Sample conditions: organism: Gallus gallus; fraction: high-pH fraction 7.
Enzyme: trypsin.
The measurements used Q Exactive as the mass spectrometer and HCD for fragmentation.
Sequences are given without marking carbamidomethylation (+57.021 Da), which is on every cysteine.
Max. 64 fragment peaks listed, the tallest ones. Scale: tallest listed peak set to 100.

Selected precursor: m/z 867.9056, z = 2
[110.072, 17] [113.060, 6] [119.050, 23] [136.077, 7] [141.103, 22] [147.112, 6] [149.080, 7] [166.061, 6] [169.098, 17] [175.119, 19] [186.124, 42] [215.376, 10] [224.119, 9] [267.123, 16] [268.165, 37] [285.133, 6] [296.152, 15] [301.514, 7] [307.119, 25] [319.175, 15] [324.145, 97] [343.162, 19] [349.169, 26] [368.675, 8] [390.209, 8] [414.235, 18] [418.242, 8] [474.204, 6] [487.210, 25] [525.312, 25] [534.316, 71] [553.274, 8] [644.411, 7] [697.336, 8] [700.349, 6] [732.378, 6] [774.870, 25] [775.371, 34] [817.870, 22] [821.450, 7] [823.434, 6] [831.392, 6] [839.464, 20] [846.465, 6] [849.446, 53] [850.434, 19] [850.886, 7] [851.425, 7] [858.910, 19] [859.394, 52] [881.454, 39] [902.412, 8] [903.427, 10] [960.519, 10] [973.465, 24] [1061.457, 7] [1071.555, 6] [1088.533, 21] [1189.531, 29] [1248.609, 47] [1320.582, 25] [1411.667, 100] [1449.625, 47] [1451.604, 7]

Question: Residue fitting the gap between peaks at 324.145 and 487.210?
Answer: gap=163.065; residue=tyrosine (Y); residue mass=163.063

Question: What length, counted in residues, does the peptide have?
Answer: 14 residues long.

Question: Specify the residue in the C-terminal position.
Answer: R (arginine).

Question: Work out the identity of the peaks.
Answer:
110.072,imm. H
136.077,imm. Y
175.119,y1
296.152,a2
319.175,y3
324.145,b2
418.242,y4
487.210,b3
644.411,y6
697.336,y12-H2O^2+
774.870,y13^2+
775.371,y13^2+ M+1
846.465,y8
858.910,precursor-H2O^2+
859.394,precursor-NH3^2+
960.519,y9
1071.555,y10-NH3
1248.609,y11
1411.667,y12

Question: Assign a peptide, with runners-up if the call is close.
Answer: WHYCQNSDILVGSR
Probability: 0.99
Lower-ranked matches: n/a

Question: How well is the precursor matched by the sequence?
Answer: Error in ppm: +1.3 (calculated m/z 867.9045).

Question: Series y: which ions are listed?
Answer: y1, y3, y4, y6, y8, y9, y11, y12 and y13.

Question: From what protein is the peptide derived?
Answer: Fas activated serine/threonine kinase (FASTK, A0A8V1A2K5, Gallus gallus), residues 774 to 787.